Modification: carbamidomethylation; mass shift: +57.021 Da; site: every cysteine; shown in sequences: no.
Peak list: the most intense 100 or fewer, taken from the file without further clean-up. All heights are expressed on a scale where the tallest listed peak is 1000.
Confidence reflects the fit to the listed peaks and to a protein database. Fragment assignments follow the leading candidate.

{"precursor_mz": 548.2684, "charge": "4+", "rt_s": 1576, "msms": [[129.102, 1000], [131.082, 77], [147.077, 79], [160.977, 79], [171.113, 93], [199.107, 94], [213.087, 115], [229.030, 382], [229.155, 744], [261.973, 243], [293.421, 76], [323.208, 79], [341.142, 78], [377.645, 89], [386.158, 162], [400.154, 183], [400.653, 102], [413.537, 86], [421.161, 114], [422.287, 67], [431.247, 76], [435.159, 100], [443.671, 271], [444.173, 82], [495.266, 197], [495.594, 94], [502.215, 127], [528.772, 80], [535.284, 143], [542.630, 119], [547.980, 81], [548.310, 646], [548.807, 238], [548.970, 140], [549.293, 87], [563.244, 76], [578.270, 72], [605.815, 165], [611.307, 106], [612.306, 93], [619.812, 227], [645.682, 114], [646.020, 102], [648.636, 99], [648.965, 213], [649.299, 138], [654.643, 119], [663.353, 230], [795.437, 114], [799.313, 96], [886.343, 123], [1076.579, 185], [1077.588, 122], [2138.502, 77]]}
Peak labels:
229.155  y2 +PL
502.215  b4
799.313  b6 +CH
400.154  b6++
886.343  b7 +S
443.671  b7++
654.643  b17+++
435.159  b7-NH3++
323.208  KPP internal
535.284  PPKPD internal
400.653  b6++ isotope
444.173  b7++ isotope
Suggested sequence: KEEDCHSPTSKPPKPDQPL
Confidence: 60%
Alternatives: none
Observed mass: 2189.044 Da

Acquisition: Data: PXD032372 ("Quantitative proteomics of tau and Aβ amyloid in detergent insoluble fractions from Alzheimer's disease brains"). This sample is of Homo sapiens origin. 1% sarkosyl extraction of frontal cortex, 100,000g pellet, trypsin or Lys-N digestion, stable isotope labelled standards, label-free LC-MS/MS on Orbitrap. Sample details: material: frontal cortex; clinical group: Alzheimer's disease. The digest was prepared with Lys-N. Fragmentation: HCD; instrument: Orbitrap Eclipse.